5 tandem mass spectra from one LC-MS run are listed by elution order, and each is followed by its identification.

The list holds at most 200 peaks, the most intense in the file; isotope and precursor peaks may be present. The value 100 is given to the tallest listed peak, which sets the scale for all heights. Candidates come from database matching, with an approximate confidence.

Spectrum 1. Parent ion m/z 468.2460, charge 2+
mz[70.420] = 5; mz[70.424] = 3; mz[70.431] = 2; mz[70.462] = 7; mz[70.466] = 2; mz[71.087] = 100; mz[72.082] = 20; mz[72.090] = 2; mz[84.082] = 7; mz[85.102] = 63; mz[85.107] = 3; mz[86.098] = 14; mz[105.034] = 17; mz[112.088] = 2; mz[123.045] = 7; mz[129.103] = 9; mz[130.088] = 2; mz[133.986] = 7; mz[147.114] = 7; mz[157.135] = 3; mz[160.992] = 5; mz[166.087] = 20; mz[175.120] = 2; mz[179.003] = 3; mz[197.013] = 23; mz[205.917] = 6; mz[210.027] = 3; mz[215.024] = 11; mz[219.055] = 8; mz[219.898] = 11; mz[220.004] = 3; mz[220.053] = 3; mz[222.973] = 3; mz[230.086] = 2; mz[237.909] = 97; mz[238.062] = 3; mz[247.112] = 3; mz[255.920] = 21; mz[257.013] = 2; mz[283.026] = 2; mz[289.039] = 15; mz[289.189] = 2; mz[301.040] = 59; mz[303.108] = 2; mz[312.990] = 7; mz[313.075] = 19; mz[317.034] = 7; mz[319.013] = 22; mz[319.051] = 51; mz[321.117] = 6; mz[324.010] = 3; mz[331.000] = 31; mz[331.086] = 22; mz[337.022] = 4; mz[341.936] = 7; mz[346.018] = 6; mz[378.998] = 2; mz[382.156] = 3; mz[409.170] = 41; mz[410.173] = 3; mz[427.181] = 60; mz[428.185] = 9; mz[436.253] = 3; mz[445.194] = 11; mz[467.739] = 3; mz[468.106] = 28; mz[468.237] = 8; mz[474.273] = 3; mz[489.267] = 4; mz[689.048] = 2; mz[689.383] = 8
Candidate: VM(ox)TVAEAAK, strong
Bonds covered: 4 of 8
Order not fixed by the main ion series: V1-M2, T3-V4, A5-E6
Marked peaks:
147.114 → y1
289.189 → y3
489.267 → y5
689.383 → y7
247.112 → b2
129.103 → y1-H2O
130.088 → y1-NH3
72.082 → imm V
84.082 → imm K-NH3

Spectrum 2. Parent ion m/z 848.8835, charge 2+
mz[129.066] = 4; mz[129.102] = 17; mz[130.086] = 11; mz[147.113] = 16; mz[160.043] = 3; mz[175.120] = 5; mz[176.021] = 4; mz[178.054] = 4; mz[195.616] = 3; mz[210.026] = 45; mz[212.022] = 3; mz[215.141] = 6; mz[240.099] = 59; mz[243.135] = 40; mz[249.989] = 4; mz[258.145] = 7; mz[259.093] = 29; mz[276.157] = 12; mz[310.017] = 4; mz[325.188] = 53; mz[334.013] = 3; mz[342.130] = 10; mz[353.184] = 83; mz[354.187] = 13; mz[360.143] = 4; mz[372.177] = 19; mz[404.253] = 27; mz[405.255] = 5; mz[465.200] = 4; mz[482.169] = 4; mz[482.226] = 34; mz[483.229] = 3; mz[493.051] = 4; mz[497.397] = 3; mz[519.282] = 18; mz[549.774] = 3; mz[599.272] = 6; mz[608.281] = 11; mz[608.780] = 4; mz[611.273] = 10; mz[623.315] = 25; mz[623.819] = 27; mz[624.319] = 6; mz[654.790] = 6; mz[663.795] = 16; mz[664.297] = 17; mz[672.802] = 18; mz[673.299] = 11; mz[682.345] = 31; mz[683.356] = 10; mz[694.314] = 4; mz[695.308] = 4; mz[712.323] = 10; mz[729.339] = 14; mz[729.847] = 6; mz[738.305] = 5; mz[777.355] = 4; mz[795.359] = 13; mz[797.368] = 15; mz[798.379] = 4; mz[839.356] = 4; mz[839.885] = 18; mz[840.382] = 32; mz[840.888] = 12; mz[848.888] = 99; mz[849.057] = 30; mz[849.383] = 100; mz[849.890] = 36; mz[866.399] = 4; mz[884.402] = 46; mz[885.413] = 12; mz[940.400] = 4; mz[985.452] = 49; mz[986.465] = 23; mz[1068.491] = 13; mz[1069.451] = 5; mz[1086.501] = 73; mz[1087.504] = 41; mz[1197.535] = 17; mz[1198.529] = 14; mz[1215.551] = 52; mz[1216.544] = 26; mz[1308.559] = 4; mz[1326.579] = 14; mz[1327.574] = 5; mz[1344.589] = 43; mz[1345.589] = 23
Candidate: (pyro)-QQIEETTSDYDKEK, very strong
Bonds covered: 12 of 13
Order not fixed by the main ion series: Q1-Q2
Marked peaks:
147.113 → y1
276.157 → y2
404.253 → y3
519.282 → y4
682.345 → y5
797.368 → y6
884.402 → y7
985.452 → y8
1086.501 → y9
1215.551 → y10
608.281 → y10++
1344.589 → y11
672.802 → y11++
729.339 → y12++
240.099 → b2
353.184 → b3
482.226 → b4
611.273 → b5
712.323 → b6
129.102 → y1-H2O
130.086 → y1-NH3
258.145 → y2-H2O
866.399 → y7-H2O
1068.491 → y9-H2O
1197.535 → y10-H2O
599.272 → y10-H2O++
1326.579 → y11-H2O
663.795 → y11-H2O++
465.200 → b4-NH3
694.314 → b6-H2O
795.359 → b7-H2O
325.188 → a3
839.885 → parent-H2O++
840.382 → parent-NH3++
848.888 → parent++
215.141 → IE-CO internal
243.135 → IE internal
259.093 → EE internal
342.130 → EET-H2O internal
360.143 → EET internal
372.177 → IEE internal
354.187 → b3 13C
405.255 → y3 13C
483.229 → b4 13C
608.780 → y10++ 13C
664.297 → y11-H2O++ 13C
673.299 → y11++ 13C
729.847 → y12++ 13C
840.888 → parent-NH3++ 13C
849.383 → parent++ 13C
849.890 → parent++ 13C2
885.413 → y7 13C
1087.504 → y9 13C
1198.529 → y10-H2O 13C
1216.544 → y10 13C
1327.574 → y11-H2O 13C
1345.589 → y11 13C

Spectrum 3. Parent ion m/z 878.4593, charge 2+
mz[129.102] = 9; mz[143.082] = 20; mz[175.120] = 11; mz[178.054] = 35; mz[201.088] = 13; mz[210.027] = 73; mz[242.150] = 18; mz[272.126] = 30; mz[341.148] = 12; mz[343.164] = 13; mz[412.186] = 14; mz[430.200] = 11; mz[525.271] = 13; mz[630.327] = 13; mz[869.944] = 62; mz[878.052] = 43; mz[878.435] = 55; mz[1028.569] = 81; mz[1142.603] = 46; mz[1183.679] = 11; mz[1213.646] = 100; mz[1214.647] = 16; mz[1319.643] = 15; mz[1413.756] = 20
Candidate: AAEASIANPLIDENSIK, strong
Bonds covered: 7 of 16
Order not fixed by the main ion series: P9-K17
Marked peaks:
1028.569 → y9
1142.603 → y10
1213.646 → y11
1413.756 → y13
143.082 → b2
272.126 → b3
343.164 → b4
430.200 → b5
129.102 → y1-H2O
412.186 → b5-H2O
525.271 → b6-H2O
869.944 → parent-NH3++
201.088 → AE internal
1214.647 → y11 13C

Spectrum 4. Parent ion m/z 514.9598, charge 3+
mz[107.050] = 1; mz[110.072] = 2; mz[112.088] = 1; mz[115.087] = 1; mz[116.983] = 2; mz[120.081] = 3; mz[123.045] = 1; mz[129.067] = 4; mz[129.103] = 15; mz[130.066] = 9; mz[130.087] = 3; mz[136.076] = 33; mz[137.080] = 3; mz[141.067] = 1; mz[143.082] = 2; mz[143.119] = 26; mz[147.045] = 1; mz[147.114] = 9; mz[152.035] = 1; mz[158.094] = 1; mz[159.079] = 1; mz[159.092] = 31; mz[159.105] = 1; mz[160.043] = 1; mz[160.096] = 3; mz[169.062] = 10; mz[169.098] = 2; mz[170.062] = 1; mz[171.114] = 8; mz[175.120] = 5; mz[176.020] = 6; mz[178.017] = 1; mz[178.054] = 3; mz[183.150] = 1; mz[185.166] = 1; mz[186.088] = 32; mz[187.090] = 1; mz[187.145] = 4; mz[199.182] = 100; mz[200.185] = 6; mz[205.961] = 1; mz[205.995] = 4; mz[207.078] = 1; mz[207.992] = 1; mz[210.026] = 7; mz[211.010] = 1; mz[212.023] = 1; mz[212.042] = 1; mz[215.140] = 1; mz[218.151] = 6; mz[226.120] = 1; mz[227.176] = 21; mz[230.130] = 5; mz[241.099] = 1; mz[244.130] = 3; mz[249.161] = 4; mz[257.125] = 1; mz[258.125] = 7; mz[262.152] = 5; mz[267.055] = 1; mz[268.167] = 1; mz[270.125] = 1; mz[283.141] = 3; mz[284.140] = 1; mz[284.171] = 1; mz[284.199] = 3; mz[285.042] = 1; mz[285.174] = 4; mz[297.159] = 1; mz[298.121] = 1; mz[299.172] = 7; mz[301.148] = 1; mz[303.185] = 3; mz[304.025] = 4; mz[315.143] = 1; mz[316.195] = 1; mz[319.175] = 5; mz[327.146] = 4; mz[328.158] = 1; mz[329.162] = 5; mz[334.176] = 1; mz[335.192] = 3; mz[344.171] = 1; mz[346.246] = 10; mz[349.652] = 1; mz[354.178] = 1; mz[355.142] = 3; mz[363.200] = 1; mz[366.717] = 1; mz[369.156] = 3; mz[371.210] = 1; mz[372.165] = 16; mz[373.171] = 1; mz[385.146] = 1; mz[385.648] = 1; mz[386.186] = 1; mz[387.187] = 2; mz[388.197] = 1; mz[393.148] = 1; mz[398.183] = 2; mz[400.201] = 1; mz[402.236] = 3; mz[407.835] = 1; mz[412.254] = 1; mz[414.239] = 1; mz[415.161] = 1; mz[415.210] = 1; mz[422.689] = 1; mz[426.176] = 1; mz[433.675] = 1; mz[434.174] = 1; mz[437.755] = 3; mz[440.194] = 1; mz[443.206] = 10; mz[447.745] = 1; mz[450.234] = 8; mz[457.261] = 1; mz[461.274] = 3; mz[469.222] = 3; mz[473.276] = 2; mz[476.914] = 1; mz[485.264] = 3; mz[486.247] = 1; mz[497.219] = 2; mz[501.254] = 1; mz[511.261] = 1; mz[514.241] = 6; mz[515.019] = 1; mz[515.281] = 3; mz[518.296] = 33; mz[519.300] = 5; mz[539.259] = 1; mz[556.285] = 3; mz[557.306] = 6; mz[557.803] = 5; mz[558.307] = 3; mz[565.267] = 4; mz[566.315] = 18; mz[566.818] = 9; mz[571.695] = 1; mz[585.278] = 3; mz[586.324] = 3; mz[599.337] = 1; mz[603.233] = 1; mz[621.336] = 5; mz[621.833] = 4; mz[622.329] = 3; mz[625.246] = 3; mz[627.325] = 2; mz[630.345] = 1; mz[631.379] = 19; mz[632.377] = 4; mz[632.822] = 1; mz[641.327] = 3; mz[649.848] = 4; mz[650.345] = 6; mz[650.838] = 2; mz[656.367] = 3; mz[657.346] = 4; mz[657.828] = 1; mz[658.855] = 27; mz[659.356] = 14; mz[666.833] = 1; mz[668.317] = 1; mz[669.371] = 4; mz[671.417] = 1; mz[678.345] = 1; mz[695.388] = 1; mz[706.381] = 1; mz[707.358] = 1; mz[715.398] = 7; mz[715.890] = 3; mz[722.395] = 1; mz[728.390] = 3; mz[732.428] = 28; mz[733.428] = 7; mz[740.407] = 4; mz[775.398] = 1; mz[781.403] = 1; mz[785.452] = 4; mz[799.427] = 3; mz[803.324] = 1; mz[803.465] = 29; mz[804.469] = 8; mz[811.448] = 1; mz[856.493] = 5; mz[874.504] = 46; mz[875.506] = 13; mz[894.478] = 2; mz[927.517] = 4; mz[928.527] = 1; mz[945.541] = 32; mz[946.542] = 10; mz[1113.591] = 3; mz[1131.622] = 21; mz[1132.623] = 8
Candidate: LIGQWAAATLGDKAK, very strong
Bonds covered: 14 of 14
Order not fixed by the main ion series: none
Marked peaks:
147.114 → y1
218.151 → y2
346.246 → y3
461.274 → y4
518.296 → y5
631.379 → y6
316.195 → y6++
732.428 → y7
366.717 → y7++
803.465 → y8
402.236 → y8++
874.504 → y9
437.755 → y9++
945.541 → y10
473.276 → y10++
1131.622 → y11
566.315 → y11++
630.345 → y12++
658.855 → y13++
715.398 → y14++
227.176 → b2
284.199 → b3
412.254 → b4
669.371 → b6
740.407 → b7
811.448 → b8
129.103 → y1-H2O
130.087 → y1-NH3
785.452 → y8-H2O
856.493 → y9-H2O
557.306 → y11-H2O++
621.336 → y12-H2O++
649.848 → y13-H2O++
650.345 → y13-NH3++
722.395 → b7-H2O
199.182 → a2
115.087 → AA-CO internal
143.082 → AA internal
143.119 → IG-CO internal
158.094 → GQ-CO internal
171.114 → IG internal
186.088 → GQ internal
187.145 → TL-CO internal
215.140 → TL internal
230.130 → WA-CO internal
244.130 → DK internal
258.125 → WA internal
299.172 → IGQ internal
329.162 → WAA internal
372.165 → GQW internal
386.186 → QWA internal
387.187 → TLGD internal
400.201 → WAAA internal
414.239 → LGDK internal
443.206 → GQWA internal
159.092 → imm W
160.096 → imm W 13C
187.090 → GQ internal 13C
200.185 → a2 13C
373.171 → GQW internal 13C
519.300 → y5 13C
557.803 → y11-H2O++ 13C
558.307 → y11-H2O++ 13C2
566.818 → y11++ 13C
621.833 → y12-H2O++ 13C
622.329 → y12-H2O++ 13C2
632.377 → y6 13C
659.356 → y13++ 13C
733.428 → y7 13C
804.469 → y8 13C
875.506 → y9 13C
946.542 → y10 13C
1132.623 → y11 13C

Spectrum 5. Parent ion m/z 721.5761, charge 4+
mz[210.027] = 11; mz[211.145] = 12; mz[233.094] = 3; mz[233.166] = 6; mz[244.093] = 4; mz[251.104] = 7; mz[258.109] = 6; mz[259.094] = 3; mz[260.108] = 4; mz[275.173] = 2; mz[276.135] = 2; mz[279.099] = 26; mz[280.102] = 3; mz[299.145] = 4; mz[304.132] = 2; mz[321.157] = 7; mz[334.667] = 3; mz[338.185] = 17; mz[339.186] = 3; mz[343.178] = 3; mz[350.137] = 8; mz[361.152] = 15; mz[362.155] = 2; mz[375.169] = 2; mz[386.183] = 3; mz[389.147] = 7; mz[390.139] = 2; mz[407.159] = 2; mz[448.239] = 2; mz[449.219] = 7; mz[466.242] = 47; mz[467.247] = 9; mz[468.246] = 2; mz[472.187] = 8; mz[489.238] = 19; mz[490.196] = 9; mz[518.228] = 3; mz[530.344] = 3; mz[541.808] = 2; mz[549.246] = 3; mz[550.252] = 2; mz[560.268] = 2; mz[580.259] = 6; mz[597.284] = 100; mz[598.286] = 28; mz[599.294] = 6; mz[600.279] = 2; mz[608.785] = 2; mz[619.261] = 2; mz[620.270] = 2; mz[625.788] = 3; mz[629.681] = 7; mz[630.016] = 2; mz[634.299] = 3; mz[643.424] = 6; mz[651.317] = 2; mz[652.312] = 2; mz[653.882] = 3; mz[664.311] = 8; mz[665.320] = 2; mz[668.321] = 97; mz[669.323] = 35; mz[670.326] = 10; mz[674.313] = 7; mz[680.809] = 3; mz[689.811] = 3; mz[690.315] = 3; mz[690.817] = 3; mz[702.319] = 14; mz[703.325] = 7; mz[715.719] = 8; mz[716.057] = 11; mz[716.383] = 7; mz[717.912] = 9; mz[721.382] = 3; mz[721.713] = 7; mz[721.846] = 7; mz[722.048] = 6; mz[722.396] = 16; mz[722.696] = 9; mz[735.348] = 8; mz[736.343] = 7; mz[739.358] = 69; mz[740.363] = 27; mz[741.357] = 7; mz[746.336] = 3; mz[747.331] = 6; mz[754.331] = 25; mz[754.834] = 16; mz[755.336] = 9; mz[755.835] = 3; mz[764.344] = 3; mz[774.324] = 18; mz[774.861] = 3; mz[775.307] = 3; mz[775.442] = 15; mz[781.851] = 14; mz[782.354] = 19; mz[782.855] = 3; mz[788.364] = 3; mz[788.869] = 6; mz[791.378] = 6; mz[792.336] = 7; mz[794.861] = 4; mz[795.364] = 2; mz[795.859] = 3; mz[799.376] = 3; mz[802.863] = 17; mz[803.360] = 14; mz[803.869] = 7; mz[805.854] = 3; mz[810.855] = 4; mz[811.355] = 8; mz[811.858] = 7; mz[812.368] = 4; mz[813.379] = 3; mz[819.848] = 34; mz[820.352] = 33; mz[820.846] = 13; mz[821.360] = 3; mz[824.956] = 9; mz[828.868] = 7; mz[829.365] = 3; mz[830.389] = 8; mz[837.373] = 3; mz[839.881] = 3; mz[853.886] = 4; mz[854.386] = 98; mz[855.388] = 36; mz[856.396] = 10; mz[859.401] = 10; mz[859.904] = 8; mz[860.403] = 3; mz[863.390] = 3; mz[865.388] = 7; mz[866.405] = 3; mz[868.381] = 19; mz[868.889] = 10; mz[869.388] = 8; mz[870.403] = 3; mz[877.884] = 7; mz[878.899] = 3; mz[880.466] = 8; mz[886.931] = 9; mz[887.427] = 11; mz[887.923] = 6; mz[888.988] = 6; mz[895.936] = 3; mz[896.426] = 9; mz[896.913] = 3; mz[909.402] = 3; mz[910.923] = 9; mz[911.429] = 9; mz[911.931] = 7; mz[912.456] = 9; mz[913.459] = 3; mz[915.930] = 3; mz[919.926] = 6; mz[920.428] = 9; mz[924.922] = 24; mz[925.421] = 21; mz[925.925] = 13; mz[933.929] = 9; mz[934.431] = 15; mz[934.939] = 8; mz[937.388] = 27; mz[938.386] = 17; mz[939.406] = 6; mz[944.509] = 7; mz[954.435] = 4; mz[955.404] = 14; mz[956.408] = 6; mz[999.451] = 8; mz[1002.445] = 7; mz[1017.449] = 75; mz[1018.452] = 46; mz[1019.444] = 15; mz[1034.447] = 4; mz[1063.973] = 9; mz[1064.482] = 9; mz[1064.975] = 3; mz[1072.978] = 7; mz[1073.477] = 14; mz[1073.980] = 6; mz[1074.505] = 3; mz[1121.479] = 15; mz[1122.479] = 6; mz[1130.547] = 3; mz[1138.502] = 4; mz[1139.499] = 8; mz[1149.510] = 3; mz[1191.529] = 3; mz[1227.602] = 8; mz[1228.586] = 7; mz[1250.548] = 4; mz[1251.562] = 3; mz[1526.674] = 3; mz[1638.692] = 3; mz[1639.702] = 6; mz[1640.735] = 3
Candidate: EGGYTFHYPSKEEMPIYDAAMQYR, very strong
Bonds covered: 15 of 23
Order not fixed by the main ion series: E1-G3, T5-H7, P9-S10, E12-M14, Y23-R24
Marked peaks:
338.185 → y2
466.242 → y3
597.284 → y4
299.145 → y4++
668.321 → y5
334.667 → y5++
739.358 → y6
854.386 → y7
1017.449 → y8
1130.547 → y9
1227.602 → y10
244.093 → b3
407.159 → b4
792.336 → b7
955.404 → b8
1139.499 → b10
634.299 → b11++
828.868 → b14++
933.929 → b16++
1072.978 → b18++
321.157 → y2-NH3
449.219 → y3-NH3
580.259 → y4-NH3
837.373 → y7-NH3
999.451 → y8-H2O
389.147 → b4-H2O
490.196 → b5-H2O
774.324 → b7-H2O
937.388 → b8-H2O
1034.447 → b9-H2O
1121.479 → b10-H2O
1250.548 → b11-NH3
625.788 → b11-NH3++
689.811 → b12-H2O++
754.331 → b13-H2O++
1638.692 → b14-H2O
1639.702 → b14-NH3
819.848 → b14-H2O++
868.381 → b15-H2O++
924.922 → b16-H2O++
1063.973 → b18-H2O++
764.344 → a7
211.145 → PI internal
251.104 → YD-CO internal
258.109 → DAA internal
259.094 → EE internal
260.108 → MQ internal
279.099 → YD internal
350.137 → YDA internal
386.183 → TFH internal
489.238 → PIYD internal
518.228 → KEEM internal
549.246 → YTFH internal
702.319 → PSKEEM internal
280.102 → YD internal 13C
339.186 → y2 13C
467.247 → y3 13C
468.246 → y3 13C2
550.252 → YTFH internal 13C
598.286 → y4 13C
599.294 → y4 13C2
669.323 → y5 13C
670.326 → y5 13C2
690.315 → b12-H2O++ 13C
690.817 → b12-H2O++ 13C2
703.325 → PSKEEM internal 13C
740.363 → y6 13C
754.834 → b13-H2O++ 13C
755.336 → b13-H2O++ 13C2
755.835 → b13-H2O++ 13C3
820.352 → b14-H2O++ 13C
820.846 → b14-H2O++ 13C2
829.365 → b14++ 13C
855.388 → y7 13C
856.396 → y7 13C2
868.889 → b15-H2O++ 13C
869.388 → b15-H2O++ 13C2
925.421 → b16-H2O++ 13C
925.925 → b16-H2O++ 13C2
934.431 → b16++ 13C
934.939 → b16++ 13C2
938.386 → b8-H2O 13C
956.408 → b8 13C
1018.452 → y8 13C
1064.482 → b18-H2O++ 13C
1064.975 → b18-H2O++ 13C2
1073.477 → b18++ 13C
1073.980 → b18++ 13C2
1122.479 → b10-H2O 13C

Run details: The enzyme used for digestion was trypsin. Data were collected on Q Exactive.